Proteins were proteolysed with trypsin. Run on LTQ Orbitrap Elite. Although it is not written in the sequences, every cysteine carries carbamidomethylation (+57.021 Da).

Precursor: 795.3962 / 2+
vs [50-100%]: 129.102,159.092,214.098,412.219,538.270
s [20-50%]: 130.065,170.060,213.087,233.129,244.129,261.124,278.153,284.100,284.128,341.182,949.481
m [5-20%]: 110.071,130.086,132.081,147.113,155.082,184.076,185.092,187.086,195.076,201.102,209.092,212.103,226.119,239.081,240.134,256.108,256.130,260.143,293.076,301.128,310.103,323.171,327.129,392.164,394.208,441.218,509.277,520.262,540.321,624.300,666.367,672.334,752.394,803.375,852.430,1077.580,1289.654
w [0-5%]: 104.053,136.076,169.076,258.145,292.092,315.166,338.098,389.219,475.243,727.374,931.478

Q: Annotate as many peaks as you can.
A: immonium M 104.053, y1-H2O 129.102, y1-NH3 130.086, immonium Y 136.076, y1 147.113, immonium W 159.092, y2-H2O 260.143, y2-NH3 261.124, y2 278.153, b2-NH3 284.100, b2 301.128, GEK internal 315.166, NPD internal 327.129, PDK internal 341.182, KPY internal 389.219, PYM internal 392.164, KPGE internal 412.219, y3 441.218, y8++ 475.243, y4-H2O 520.262, y4 538.270, PDKPGE internal 624.300, y5 666.367, PGEKPY internal 672.334, y7 852.430, y8-H2O 931.478, y8 949.481, y9 1077.580, y11 1289.654

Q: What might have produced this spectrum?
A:
1. WNPDKPGEKPYMK 99%

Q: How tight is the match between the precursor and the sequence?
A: Theoretical m/z 795.3927; mass error +4.4 ppm.